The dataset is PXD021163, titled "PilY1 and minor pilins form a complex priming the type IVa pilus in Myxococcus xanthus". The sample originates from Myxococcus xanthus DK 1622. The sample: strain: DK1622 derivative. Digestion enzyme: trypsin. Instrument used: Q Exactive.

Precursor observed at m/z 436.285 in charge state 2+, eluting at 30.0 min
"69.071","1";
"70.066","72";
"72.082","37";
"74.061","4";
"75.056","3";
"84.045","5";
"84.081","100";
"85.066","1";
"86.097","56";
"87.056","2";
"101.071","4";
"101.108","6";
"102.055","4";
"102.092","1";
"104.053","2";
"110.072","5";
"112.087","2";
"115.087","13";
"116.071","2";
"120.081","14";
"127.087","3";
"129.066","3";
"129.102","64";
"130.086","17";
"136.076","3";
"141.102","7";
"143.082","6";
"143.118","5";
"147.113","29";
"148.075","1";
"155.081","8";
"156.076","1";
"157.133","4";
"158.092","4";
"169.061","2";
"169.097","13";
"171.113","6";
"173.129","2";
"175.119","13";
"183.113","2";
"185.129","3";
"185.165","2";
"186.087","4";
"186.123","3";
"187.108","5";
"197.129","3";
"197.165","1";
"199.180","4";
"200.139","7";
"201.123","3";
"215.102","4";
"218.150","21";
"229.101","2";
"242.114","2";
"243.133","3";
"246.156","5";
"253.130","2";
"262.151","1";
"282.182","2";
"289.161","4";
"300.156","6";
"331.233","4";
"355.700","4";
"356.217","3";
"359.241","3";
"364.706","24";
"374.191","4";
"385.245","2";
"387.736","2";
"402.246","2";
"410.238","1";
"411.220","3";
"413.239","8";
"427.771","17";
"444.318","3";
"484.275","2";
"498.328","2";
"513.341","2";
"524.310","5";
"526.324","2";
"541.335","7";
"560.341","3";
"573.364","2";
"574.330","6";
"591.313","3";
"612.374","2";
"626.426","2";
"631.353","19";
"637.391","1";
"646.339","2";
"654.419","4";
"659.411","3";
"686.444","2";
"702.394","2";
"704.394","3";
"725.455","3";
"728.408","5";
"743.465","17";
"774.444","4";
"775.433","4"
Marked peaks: y1 (147.113), y2 (218.150), y3 (331.233), y4 (444.318), y5 (573.364), y6 (686.444), y7 (743.465), b2 (186.123), b5 (541.335), b6 (654.419), b7 (725.455), y1-H2O (129.102), y1-NH3 (130.086), y2-H2O (200.139), y2-NH3 (201.123), b2-NH3 (169.097), b3-NH3 (282.182), b4-H2O (410.238), b4-NH3 (411.220), b5-NH3 (524.310), b6-NH3 (637.391), a1 (101.108), a5 (513.341), a6 (626.426), precursor-NH3 2+ (427.771), internal GLE (300.156), internal LEL (356.217), internal GLEL (413.239), immonium E-H2O (84.045), immonium K-NH3 (84.081), immonium L/I (86.097), immonium E (102.055)
Proposed peptide: KGLELIAK
Certainty: 0.99
Mods: none
Calculated mass: 870.5539 Da
Cleavages seen: 7 of 7
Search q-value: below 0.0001
Species: Myxococcus xanthus